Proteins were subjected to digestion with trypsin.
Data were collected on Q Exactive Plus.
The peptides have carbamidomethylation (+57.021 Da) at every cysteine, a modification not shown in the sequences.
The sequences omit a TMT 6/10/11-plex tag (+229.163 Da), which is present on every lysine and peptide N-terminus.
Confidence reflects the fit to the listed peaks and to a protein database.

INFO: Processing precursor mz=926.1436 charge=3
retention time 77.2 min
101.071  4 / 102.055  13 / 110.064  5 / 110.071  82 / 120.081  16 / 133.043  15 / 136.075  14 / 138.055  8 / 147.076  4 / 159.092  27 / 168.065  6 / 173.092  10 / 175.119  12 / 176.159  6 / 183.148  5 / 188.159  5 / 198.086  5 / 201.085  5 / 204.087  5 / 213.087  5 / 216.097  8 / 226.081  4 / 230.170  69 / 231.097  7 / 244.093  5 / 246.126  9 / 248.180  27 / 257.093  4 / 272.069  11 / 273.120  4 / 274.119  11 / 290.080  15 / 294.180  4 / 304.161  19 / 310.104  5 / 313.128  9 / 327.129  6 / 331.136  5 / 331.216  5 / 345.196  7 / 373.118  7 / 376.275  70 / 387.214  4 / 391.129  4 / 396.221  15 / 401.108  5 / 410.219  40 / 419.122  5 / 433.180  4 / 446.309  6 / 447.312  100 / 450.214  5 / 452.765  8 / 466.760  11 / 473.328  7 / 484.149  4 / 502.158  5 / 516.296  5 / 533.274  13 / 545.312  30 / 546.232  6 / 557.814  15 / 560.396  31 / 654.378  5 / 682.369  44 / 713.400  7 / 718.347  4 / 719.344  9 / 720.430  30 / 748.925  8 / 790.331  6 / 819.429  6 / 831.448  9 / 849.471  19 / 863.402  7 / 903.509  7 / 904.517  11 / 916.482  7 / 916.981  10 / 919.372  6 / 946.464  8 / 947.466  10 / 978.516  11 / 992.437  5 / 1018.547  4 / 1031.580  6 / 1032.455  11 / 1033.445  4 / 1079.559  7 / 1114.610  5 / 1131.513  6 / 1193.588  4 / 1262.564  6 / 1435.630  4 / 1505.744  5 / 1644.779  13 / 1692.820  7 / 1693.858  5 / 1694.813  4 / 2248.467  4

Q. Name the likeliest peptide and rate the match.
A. SLDHHIVTPLTAMVIENEAGDER
Conf.: confident

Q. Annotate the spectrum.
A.
102.055 → imm(E)
110.071 → imm(H)
175.119 → y(1)
230.170 → intact tag
244.093 → int AGD
304.161 → y(2)
410.219 → b(5)++
466.760 → b(6)++
516.296 → b(7)++
545.312 → b(3)
557.814 → b(8)-H2O++
654.378 → a(4)
682.369 → b(4)
713.400 → b(11)-H2O++
748.925 → b(12)-H2O++
790.331 → y(7)
819.429 → b(5)
919.372 → y(8)
1031.580 → b(7)
1032.455 → y(9)
1114.610 → b(8)-H2O
1262.564 → y(11)
1644.779 → y(15)

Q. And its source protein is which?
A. Inter-alpha-trypsin inhibitor heavy chain 2 (ITIH2, A0AAA9RW75), residues 689 to 711.

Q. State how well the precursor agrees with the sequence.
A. The mass error is +0.9 ppm, as the calculated m/z is 926.1428.

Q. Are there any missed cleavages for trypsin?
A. Zero.